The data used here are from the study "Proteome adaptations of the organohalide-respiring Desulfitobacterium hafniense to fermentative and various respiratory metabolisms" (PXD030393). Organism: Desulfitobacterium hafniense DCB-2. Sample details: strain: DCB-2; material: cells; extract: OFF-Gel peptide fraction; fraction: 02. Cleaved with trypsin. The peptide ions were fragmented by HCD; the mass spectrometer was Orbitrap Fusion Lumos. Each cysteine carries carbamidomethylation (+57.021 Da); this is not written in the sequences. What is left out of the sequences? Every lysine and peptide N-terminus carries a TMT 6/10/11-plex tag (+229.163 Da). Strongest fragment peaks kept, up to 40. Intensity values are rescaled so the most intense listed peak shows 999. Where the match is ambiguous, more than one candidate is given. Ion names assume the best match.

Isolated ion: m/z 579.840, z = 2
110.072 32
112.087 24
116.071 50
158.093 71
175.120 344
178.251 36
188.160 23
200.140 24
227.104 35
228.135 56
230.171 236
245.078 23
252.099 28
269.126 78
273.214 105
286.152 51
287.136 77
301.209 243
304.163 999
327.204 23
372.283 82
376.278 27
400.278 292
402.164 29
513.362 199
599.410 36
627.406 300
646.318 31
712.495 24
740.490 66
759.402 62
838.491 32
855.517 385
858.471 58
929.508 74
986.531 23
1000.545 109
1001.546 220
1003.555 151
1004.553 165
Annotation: 175.12 y1, 304.16 y2, 646.32 y5, 759.40 y6, 858.47 y7, 301.21 b1, 400.28 b2, 513.36 b3, 627.41 b4, 740.49 b5, 855.52 b6, 158.09 y1-NH3, 286.15 y2-H2O, 287.14 y2-NH3, 402.16 y3-NH3, 838.49 b6-NH3, 273.21 a1, 372.28 a2, 599.41 a4, 712.50 a5, 200.14 internal LN-CO, 228.14 internal LN, 245.08 internal DE, 327.20 internal VLN, 112.09 R-NH3 immonium, 230.17 intact tag
Rank 1: AVLNLDER
Assignment confidence: high, 99%
Mods: only the fixed ones | Share of listed intensity explained: 79% | Backbone bonds with an ion: 7 of 7 | Protein: Xanthine dehydrogenase (Dhaf_3138, B8G0A0) | Organism: Desulfitobacterium hafniense | Measured neutral mass: 1157.665 Da